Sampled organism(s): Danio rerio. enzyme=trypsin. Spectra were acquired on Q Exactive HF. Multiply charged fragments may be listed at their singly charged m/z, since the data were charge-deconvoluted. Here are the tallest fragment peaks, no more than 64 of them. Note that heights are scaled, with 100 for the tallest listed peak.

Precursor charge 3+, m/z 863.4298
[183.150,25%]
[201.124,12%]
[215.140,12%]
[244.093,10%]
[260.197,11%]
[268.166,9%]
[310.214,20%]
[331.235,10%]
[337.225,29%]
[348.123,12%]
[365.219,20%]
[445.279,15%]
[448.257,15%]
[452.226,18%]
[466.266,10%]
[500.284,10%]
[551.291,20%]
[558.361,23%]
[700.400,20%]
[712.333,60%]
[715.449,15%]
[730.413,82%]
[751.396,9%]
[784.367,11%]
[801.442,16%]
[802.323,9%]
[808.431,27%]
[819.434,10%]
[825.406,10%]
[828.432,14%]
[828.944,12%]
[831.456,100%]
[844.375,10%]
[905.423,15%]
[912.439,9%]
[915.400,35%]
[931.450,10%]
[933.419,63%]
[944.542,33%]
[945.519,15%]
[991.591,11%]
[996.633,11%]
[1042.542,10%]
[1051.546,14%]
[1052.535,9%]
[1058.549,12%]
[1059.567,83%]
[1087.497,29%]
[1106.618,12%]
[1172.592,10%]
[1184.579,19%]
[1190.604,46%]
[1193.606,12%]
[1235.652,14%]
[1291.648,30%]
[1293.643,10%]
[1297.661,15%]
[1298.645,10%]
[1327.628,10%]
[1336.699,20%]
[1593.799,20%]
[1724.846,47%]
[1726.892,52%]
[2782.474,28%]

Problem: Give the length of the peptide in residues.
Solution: 24 amino acid residues.

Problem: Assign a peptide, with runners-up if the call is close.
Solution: LTLMC[Carbamidomethyl]DQAPGPITMDLTGDLNALK, 99%

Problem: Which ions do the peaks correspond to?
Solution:
- 215.140: b2
- 244.093: internal DQ
- 260.197: y2
- 268.166: internal GPI
- 310.214: b3-18
- 331.235: y3
- 348.123: internal TMD
- 365.219: internal PGPI
- 445.279: y4
- 466.266: internal PGPIT
- 558.361: y5
- 730.413: y7
- 751.396: y14^2+
- 819.434: y16-18^2+
- 828.432: y16^2+
- 831.456: y8
- 844.375: b7-18
- 905.423: a8
- 915.400: b8-18
- 933.419: b8
- 944.542: y9
- 1042.542: y10-17
- 1059.567: y10
- 1087.497: b10
- 1172.592: y11-18
- 1190.604: y11
- 1291.648: y12
- 1726.892: y17

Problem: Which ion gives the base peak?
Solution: m/z 831.456 is assigned as y8, that is, the last 8 residues (TGDLNALK), charge 1+.

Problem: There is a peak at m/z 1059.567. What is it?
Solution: m/z 1059.567, ion y10, the last 10 residues (DLTGDLNALK), charge 1+.

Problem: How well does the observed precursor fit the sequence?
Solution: Computed m/z 863.4305, giving -0.8 ppm error.